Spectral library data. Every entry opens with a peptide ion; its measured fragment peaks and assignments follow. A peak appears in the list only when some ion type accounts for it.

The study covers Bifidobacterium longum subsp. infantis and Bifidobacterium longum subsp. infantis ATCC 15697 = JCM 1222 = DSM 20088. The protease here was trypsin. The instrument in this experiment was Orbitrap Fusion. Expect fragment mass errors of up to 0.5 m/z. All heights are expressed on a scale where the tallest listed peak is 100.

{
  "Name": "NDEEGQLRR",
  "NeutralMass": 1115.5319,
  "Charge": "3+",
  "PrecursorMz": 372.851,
  "data": {"230.15": [20, "b2"], "315.26": [30, "y5^2"], "359.15": [4, "b3"], "379.76": [23, "y6^2"], "444.30": [100, "y3 or y7^2"], "501.77": [38, "y8^2"]}
}
Probability correct: 99%